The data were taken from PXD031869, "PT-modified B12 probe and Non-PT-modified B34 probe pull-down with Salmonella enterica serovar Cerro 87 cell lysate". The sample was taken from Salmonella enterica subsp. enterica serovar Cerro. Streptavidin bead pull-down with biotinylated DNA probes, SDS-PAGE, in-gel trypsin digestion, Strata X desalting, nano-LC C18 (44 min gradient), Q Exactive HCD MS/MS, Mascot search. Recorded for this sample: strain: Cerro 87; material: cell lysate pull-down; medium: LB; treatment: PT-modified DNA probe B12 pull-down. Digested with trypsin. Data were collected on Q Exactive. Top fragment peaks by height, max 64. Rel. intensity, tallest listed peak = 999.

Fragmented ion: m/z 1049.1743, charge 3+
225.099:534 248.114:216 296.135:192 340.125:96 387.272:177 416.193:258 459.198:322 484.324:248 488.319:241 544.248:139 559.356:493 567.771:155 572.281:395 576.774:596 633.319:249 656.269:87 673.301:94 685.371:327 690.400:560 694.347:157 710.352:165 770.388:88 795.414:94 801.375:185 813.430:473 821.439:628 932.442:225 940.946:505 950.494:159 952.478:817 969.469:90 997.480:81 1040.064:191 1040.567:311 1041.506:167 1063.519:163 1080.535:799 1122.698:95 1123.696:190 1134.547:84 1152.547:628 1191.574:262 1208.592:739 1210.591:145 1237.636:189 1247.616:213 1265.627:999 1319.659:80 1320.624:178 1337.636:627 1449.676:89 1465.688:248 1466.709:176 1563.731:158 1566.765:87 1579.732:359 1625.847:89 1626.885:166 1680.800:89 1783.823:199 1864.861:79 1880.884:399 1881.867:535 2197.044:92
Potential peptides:
#1 HSAYILQHSDLPGFNQEQQMMMATLVR	high, 99%
Calculated monoisotopic mass: 3144.4943 Da
Matched intensity: 80%
Bond coverage: 22 of 26
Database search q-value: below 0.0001
Measured neutral mass: 3144.501 Da
Stretches of unproven order: H1-S2, S9-D10, L25-R27
Identified fragments:
1265.627	b11
952.478	y8
1080.535	y9
1208.592	y10
821.439	y7
1152.547	b10
1337.636	y11
576.774	b10++
690.400	y6
225.099	b2
940.946	y16++
559.356	y5
813.430	b7
1880.884	y16
572.281	b5
1579.732	y13
685.371	b6
459.198	b4
1191.574	y10-NH3
416.193	int(PGFN)
633.319	b11++
1465.688	y12
488.319	y4
932.442	y16-NH3++
1247.616	b11-H2O
1783.823	y15
296.135	b3
1237.636	a11
1320.624	y11-NH3
387.272	y3
710.352	b13++
1063.519	y9-NH3
950.494	b8
567.771	b10-H2O++
544.248	int(PGFNQ)
340.125	int(HSD)
795.414	b7-H2O
969.469	b17++
1680.800	b15
1566.765	b14
1134.547	b10-H2O
997.480	y17++